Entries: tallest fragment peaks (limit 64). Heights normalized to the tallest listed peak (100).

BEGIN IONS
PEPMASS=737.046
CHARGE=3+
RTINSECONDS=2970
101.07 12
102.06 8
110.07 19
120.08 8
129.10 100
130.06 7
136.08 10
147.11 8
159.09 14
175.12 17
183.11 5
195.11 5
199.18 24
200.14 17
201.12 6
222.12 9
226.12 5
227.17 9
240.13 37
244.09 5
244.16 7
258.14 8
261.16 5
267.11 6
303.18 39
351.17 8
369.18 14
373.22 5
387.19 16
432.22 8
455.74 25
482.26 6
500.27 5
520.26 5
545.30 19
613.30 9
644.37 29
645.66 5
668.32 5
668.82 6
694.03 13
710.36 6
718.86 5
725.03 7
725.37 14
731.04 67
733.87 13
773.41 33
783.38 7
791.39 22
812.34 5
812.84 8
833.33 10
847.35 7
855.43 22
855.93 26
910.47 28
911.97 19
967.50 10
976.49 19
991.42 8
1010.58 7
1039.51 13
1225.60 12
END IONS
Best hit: EKELKDLQWEHEVLEQR
Confidence: high
PTMs: none
Molecular formula: C97H153N27O32
Monoisotopic mass: 2208.1175 Da
Matched intensity: 66%
Backbone bonds with an ion: 15 of 16
Protein: Dynein regulatory complex subunit 4 (GAS8, O95995)
Location: 318-334
Protein's organism: Homo sapiens
Observed mass: 2208.116 Da
Order taken from the database: L7-Q8
Fragment ions: 731.04 is precursor-18^3+, 303.18 is y2, 240.13 is b2-18, 773.41 is y6, 644.37 is y5, 910.47 is y7, 855.93 is y13^2+ iso1, 455.74 is y7^2+, 855.43 is y13^2+, 791.39 is y12^2+, 545.30 is y4, 976.49 is y15^2+, 110.07 is H immonium, 911.97 is y14^2+, 175.12 is y1, 387.19 is b3, 159.09 is W immonium, 369.18 is b3-18, 725.37 is b6-18, 733.87 is y11^2+, 694.03 is y16^3+, 1039.51 is y8, 1225.60 is y9, 101.07 is Q immonium, 613.30 is y9^2+, 432.22 is y3, 102.06 is a1, 258.14 is b2, 783.38 is b12^2+, 482.26 is b4-18, 267.11 is int EH, 668.82 is y10-17^2+, 500.27 is b4, 668.32 is y10-18^2+, 520.26 is y8^2+, 718.86 is b11^2+

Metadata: Sample: Homo sapiens. Sample conditions: material: ejaculated spermatozoa. The protease here was trypsin. The fragmentation method was HCD.